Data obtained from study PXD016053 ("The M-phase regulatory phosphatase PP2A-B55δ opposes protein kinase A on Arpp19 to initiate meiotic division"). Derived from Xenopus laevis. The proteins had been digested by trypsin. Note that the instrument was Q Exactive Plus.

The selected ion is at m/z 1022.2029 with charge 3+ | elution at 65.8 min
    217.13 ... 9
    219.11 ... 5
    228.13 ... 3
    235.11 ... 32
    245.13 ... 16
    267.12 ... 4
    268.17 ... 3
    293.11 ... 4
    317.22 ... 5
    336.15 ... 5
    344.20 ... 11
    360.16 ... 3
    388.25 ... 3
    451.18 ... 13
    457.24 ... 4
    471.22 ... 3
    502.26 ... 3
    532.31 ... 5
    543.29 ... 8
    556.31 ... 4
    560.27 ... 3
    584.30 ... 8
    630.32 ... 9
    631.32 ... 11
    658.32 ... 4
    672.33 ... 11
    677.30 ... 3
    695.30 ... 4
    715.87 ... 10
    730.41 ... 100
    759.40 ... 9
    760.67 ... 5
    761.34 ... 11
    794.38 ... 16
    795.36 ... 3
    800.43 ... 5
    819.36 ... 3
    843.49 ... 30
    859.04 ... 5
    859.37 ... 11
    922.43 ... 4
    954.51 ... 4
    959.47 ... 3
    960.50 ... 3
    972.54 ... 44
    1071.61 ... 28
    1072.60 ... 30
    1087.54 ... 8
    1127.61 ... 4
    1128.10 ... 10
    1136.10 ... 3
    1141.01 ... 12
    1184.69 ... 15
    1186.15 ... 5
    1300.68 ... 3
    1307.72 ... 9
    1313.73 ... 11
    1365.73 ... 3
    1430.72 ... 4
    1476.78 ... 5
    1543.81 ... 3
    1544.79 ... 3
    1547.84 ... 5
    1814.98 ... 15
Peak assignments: 217.13 = PF-28 internal; 228.13 = VQ internal; 235.11 = b2; 245.13 = PF internal; 268.17 = PGL internal; 293.11 = YE internal; 317.22 = y3; 336.15 = b3; 344.20 = PFV internal; 360.16 = DPF internal; 388.25 = y4; 451.18 = b4; 457.24 = QAEK internal; 471.22 = PTGSAG internal; 502.26 = PGLAY internal; 532.31 = y6; 543.29 = PFVQA internal; 672.33 = PFVQAE internal; 677.30 = b6-18; 695.30 = b6; 730.41 = y8; 759.40 = b14(2+); 794.38 = b7; 843.49 = y9; 922.43 = b8; 954.51 = y10-18; 972.54 = y10; 1071.61 = y11; 1127.61 = y22-17(2+); 1136.10 = y22(2+); 1184.69 = y12; 1307.72 = y25(2+); 1313.73 = y13; 1476.78 = y14; 1547.84 = y15; 1814.98 = y18
Putative IDs: {"AYTDPFVQAEKPGLAYEIVELPTGSAGIK": "50%", "AYTDPFVQAEKPGLAYELVELPTGSAGIK": "50%"}
Leucine and isoleucine cannot be told apart here.